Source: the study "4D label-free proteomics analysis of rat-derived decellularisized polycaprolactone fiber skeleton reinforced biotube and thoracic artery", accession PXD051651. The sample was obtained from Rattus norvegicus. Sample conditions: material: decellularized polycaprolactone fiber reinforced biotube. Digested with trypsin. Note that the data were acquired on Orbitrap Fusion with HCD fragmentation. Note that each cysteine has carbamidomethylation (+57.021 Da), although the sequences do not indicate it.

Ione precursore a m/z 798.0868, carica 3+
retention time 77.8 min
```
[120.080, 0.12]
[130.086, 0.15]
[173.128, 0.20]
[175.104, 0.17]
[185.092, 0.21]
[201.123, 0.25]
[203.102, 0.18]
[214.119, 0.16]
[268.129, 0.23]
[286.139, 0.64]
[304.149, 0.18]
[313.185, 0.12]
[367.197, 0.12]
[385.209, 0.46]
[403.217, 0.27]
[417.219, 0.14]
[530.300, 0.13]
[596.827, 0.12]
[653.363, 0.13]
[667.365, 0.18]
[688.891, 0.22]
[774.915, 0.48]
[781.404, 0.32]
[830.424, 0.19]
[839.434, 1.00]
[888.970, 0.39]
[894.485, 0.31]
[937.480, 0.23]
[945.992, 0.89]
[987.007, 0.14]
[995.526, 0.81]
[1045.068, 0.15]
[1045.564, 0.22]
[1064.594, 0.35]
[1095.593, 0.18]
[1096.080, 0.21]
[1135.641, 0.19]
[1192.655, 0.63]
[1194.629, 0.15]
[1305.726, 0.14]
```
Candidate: TTTVVNVEGDALGAGILNHLNQR
Confidence: 99%
Monoisotopic mass: 2391.2506 Da
Bonds covered: 17 of 22
From protein: Amino acid transporter (Slc1a4, A6JQ21)
Position in protein: 455-477
Neutral mass: 2391.239 Da
Peak labels: 839.43 [y16++], 945.99 [y18++], 995.53 [y19++], 286.14 [b3-H2O], 1192.66 [y11], 774.92 [y15++], 385.21 [b4-H2O], 888.97 [y17++], 1064.59 [y9], 781.40 [y6], 894.49 [y7], 403.22 [b4], 201.12 [int. TV], 937.48 [y18-NH3++], 1045.56 [y20++ M+1], 688.89 [y13++], 185.09 [b2-H2O], 173.13 [int. TV-CO], 830.42 [y16-H2O++], 1135.64 [y10], 304.15 [b3], 1095.59 [y21++], 203.10 [b2], 667.37 [y5], 175.10 [a2], 214.12 [int. VN], 1045.07 [y20++], 987.01 [y19-NH3++], 1305.73 [y12], 417.22 [y3], 530.30 [y4], 596.83 [y11++], 313.19 [int. VVN]